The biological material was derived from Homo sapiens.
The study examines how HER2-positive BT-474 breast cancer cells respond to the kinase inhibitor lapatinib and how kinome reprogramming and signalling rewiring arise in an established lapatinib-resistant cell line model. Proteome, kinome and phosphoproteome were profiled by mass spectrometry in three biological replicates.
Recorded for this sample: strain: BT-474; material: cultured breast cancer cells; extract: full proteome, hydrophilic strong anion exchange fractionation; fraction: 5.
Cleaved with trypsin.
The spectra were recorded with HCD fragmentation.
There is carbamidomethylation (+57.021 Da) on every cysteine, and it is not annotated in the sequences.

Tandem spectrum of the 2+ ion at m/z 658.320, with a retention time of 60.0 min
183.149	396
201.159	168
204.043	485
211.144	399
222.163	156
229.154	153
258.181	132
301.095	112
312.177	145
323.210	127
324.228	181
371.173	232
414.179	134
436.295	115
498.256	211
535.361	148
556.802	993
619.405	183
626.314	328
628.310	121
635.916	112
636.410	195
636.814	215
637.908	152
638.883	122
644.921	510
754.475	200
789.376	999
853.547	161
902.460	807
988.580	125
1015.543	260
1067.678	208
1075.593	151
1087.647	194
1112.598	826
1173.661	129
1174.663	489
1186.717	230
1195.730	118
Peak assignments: 183.149 -> int. PL-CO, 204.043 -> b1, 211.144 -> int. PL, 301.095 -> b2, 312.177 -> y2, 324.228 -> int. PLL, 414.179 -> b3, 498.256 -> y3, 556.802 -> y8^2, 626.314 -> y4, 789.376 -> y5, 902.460 -> y6, 1015.543 -> y7, 1112.598 -> y8
Best match: [Carbamyl]-CPLLYQWHR [0.99]
Modifications: carbamylation on the N-terminus
Chemical formula: C60H86N18O14S
Protein's organism: Homo sapiens
Residues whose order the peaks leave open: H8-R9